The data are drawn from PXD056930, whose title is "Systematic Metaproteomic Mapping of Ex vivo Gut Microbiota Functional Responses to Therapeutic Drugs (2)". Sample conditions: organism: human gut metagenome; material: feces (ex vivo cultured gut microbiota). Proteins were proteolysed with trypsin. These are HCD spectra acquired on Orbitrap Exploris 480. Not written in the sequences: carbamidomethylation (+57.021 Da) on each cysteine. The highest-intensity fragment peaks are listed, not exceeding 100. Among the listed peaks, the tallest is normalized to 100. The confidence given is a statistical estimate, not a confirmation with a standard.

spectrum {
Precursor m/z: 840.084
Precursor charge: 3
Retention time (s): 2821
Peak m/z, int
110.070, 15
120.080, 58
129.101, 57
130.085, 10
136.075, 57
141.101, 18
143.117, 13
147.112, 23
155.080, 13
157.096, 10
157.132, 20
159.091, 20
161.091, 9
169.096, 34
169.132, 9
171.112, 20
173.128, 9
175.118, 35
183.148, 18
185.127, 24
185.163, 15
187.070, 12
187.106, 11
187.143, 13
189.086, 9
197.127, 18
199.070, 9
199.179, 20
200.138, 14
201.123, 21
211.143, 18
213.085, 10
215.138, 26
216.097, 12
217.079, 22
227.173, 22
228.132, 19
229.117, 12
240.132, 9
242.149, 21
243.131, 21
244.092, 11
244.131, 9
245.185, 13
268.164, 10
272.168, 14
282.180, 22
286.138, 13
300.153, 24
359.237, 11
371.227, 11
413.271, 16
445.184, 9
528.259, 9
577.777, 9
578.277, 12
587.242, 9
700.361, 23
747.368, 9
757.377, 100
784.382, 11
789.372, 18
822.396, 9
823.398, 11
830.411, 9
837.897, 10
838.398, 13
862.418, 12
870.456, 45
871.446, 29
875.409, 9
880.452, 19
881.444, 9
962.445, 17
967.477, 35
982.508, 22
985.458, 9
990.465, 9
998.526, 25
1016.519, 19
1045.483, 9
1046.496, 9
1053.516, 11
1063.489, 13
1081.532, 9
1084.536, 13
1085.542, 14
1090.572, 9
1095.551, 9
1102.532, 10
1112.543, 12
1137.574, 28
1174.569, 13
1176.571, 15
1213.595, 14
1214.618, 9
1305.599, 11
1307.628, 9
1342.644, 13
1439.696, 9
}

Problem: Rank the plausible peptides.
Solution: TDLDKLEM[Oxidation]TIETNGAIGPEDALR
Certainty: 0.99
Could also be: none

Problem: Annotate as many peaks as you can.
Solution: 175.12 (y1), 359.24 (y3), 700.36 (y6), 757.38 (y7), 870.46 (y8), 998.53 (y10), 1112.54 (y11), 1213.60 (y12), 1342.64 (y13), 217.08 (b2), 445.18 (b4), 962.45 (b8), 1063.49 (b9), 1176.57 (b10), 1305.60 (b11), 789.37 (b14^2), 881.44 (b16^2), 1095.55 (y11-NH3), 199.07 (b2-H2O), 1045.48 (b9-H2O), 189.09 (a2), 242.15 (int GAI), 268.16 (int IGP), 300.15 (int DAL), 371.23 (int KLE)

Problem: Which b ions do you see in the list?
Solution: b2, b4, b8, b9, b10, b11, b14 and b16.

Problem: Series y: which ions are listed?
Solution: y1, y3, y6, y7, y8, y10, y11, y12 and y13.

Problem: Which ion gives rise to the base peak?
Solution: m/z 757.377 is labelled y7, which refers to the last 7 residues (GPEDALR), charge 1+.

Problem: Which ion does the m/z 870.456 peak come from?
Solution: m/z 870.456 is due to y8, that is, the last 8 residues (IGPEDALR), charge 1+.